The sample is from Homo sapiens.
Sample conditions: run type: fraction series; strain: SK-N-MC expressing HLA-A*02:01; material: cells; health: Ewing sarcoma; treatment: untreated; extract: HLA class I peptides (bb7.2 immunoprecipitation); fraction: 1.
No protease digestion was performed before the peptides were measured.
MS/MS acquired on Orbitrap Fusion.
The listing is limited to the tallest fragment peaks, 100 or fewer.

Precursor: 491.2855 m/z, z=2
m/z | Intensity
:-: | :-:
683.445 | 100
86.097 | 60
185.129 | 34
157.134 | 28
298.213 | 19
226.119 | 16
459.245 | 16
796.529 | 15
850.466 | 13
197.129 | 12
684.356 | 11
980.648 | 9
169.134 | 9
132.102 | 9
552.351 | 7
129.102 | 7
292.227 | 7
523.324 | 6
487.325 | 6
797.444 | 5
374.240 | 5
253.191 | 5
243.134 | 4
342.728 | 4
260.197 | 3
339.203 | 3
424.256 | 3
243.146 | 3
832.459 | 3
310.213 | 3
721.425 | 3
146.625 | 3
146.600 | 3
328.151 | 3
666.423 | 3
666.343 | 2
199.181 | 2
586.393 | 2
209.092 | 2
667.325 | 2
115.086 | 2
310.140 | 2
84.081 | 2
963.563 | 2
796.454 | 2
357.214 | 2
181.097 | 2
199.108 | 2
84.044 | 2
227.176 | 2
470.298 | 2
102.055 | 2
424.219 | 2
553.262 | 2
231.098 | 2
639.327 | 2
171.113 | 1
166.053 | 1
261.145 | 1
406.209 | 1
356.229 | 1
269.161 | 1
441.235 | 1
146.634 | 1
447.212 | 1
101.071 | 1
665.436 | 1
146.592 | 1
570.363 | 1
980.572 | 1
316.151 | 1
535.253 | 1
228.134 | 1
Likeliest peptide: AILPQPTEI
P(correct): 99%
Mods: none; Precursor mass error: +2.2 ppm; Cleavages seen: 5 of 8; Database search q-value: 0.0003; Protein: Peptide chain release factor 1-like, mitochondrial (MTRF1L, Q9UGC7); Residues: 222-230; Taxon: Homo sapiens; Residues whose order the peaks leave open: A1-I2, P4-Q5, P6-T7
What each peak is:
ion	m/z
immonium L/I	86.097
b2+	185.129
a2+	157.134
b3+	298.213
internal PQ	226.119
y4+	459.245
b8+	850.466
y6+	684.356
y1+	132.102
b5+	523.324
y7+	797.444
y2-H2O+	243.134
internal LPQ	339.203
b8-H2O+	832.459
b7+	721.425
internal PTE	328.151
y6-H2O+	666.343
internal IL-CO	199.181
y6-NH3+	667.325
internal PTE-H2O	310.140
internal PT-H2O	181.097
internal PT	199.108
immonium E-H2O	84.044
internal IL	227.176
immonium E	102.055
internal PQPT	424.219
internal PQPTE	553.262
internal TE	231.098
internal PT-CO	171.113
y2+	261.145
y4-H2O+	441.235
immonium Q	101.071